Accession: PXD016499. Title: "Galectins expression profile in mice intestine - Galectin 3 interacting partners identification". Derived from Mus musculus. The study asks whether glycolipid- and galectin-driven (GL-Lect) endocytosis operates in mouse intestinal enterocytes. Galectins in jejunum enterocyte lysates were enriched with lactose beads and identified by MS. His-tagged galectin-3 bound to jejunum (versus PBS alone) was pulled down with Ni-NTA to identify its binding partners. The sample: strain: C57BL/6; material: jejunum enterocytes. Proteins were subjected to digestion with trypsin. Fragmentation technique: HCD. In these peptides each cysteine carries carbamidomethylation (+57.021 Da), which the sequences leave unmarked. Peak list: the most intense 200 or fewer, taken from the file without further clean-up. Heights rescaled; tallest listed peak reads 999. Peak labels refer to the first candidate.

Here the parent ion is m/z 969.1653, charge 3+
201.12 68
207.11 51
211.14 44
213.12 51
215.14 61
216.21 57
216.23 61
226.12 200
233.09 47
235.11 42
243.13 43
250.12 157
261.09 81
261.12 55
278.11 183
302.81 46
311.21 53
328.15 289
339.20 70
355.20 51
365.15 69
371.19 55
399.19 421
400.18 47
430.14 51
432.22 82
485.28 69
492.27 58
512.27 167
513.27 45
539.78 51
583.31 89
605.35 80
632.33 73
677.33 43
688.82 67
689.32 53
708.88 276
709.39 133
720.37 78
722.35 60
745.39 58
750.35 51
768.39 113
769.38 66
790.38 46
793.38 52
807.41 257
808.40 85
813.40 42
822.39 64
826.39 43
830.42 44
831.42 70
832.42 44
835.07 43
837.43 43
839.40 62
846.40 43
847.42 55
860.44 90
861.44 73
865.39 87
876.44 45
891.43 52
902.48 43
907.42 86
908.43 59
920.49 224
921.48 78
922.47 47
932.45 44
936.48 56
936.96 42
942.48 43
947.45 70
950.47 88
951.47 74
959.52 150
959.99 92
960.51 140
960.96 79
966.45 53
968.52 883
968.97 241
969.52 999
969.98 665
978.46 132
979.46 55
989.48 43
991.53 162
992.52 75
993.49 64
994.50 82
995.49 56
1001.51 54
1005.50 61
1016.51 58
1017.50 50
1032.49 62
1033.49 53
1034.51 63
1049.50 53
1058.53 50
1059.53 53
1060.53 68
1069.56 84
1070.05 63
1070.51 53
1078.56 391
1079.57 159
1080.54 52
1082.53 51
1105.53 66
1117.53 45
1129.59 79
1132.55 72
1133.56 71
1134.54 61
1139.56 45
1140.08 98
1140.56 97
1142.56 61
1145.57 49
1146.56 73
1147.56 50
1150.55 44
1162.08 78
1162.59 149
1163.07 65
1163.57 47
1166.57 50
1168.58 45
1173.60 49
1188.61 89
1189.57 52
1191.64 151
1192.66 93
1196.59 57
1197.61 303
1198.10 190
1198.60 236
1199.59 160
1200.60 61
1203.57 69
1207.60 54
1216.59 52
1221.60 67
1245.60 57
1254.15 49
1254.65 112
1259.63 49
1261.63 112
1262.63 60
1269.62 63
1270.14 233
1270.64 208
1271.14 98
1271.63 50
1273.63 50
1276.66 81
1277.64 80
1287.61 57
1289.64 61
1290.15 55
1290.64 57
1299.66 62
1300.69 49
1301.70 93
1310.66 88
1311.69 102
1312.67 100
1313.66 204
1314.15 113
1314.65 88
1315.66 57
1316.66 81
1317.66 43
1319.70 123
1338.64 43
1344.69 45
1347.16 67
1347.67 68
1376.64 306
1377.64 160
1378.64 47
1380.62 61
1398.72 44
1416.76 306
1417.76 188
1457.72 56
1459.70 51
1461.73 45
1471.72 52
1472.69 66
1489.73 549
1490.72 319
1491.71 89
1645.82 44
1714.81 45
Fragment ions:
355.20: y3
492.27: y4
605.35: y5
720.37: y6
807.41: y7
920.49: y8
991.53: y9
1078.56: y10
539.78: y10^2+
1191.64: y11
1319.70: y13
1416.76: y14
708.88: y14^2+
1069.56: y21^2+
1162.08: y23^2+
1197.61: y24^2+
1254.15: y25^2+
213.12: b2
328.15: b3
399.19: b4
512.27: b5
583.31: b6
768.39: b8
1261.63: b13
1376.64: b14
688.82: b14^2+
1489.73: b15
1714.81: b18
993.49: b21^2+
1207.60: b25^2+
790.38: y7-17
902.48: y8-18
1301.70: y13-18
1188.61: y24-18^2+
1471.72: b15-18
1472.69: b15-17
813.40: b17-18^2+
1142.56: b24-17^2+
371.19: a4
1461.73: a15
201.12: int. LS
211.14: int. LP
226.12: int. PGA
339.20: int. LPGA
513.27: b5 M+1
689.32: b14^2+ M+1
709.39: y14^2+ M+1
1079.57: y10 M+1
1162.59: y23^2+ M+1
1198.10: y24^2+ M+1
1198.60: y24^2+ M+2
1254.65: y25^2+ M+1
1262.63: b13 M+1
1377.64: b14 M+1
1378.64: b14 M+2
1417.76: y14 M+1
1490.72: b15 M+1
ID: (+42.01)-VADALANAAGHLDDLPGALSALSDLHAHK, probability 0.85
Modifications: acetylation on the N-terminus
Chemical formula: C126H201N37O42
Precursor mass error: +0.4 ppm
Intensity explained: 39%
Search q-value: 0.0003